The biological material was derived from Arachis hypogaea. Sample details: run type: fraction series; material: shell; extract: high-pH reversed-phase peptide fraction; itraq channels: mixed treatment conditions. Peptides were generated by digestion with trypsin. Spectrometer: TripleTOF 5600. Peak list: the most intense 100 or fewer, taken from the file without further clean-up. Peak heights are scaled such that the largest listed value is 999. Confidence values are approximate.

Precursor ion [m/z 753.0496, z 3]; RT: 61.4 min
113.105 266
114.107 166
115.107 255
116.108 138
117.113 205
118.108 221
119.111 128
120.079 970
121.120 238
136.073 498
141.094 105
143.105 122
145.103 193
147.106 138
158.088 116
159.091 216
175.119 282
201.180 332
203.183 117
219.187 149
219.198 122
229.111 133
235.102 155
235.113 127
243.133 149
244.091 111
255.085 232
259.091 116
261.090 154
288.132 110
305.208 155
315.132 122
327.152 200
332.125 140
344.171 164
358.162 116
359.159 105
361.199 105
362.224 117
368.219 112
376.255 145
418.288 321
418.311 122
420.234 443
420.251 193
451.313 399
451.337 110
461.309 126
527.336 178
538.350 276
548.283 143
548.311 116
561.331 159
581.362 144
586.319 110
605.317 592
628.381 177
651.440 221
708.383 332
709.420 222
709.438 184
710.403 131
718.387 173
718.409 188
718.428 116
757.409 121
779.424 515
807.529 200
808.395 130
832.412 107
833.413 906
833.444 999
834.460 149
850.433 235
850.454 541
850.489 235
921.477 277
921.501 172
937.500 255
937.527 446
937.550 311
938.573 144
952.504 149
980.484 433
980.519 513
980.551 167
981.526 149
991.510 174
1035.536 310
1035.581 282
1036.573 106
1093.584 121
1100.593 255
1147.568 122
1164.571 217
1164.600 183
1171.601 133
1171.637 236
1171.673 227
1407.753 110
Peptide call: [+304.2054]-DQGIDFIENAAASFLWR (confidence 99%)
Theoretical neutral mass: 2256.1482 Da | Precursor mass error: -9.4 ppm | Cleavages seen: 13 of 16 | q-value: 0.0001 | Measured neutral mass: 2256.127 Da | Order not shown by the fragments: Q2-G3, S13-L15
What each peak is: 175.119 (y1); 361.199 (y2); 708.383 (y5); 779.424 (y6); 850.454 (y7); 921.501 (y8); 1035.536 (y9); 1164.571 (y10); 420.234 (b1); 605.317 (b3); 718.409 (b4); 833.444 (b5); 980.484 (b6); 1093.584 (b7); 344.171 (y2-NH3); 1147.568 (y10-NH3); 952.504 (a6); 315.132 (ENA internal); 159.091 (imm. W); 113.105 (tag reporter); 114.107 (tag reporter); 115.107 (tag reporter); 116.108 (tag reporter); 117.113 (tag reporter); 118.108 (tag reporter); 119.111 (tag reporter); 121.120 (tag reporter)
Likely co-fragmented peptide: [+304.2054]-AGQSC[+57.0215]LIIEDLVTSGTSVLETAAPLR (4+), giving 561.331 (b3); 628.381 (y6); 808.395 (b5); 921.477 (b6)